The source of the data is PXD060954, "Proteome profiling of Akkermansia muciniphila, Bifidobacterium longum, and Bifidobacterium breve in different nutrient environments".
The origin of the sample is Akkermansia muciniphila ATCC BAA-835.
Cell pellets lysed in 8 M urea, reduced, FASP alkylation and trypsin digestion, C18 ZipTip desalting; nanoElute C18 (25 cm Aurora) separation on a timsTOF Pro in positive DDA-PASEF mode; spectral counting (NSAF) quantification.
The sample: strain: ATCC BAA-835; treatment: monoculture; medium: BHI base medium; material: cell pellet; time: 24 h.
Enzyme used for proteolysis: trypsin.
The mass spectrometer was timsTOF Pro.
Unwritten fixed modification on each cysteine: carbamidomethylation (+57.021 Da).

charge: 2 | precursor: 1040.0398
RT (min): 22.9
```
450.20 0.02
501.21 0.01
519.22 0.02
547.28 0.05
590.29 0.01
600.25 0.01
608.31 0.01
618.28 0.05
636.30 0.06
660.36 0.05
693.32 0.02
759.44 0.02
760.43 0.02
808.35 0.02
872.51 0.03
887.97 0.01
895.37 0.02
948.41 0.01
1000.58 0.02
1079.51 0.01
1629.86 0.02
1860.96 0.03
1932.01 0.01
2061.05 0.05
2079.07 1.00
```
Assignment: FASGSSVGN[+0.9840]SALGAIVLAEATR, probability 98%
Mods: deamidation on N9; Calculated monoisotopic mass: 2078.0644 Da; Precursor error: +0.3 ppm; Cleavages seen: 12 of 21; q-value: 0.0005; Taxon: Akkermansia muciniphila; Residues whose order the peaks leave open: S3-S5, S6-V7, A11-L12, G13-A14, A18-R22
Fragment matches: 450.20: b5, 519.22: b6-18, 547.28: y5, 608.31: a7, 618.28: b7-18, 636.30: b7, 660.36: y6, 693.32: b8, 759.44: y7, 808.35: b9, 872.51: y8, 895.37: b10, 948.41: b11-18, 1000.58: y10, 1079.51: b12, 1629.86: y17, 1860.96: y20, 1932.01: y21, 2079.07: parent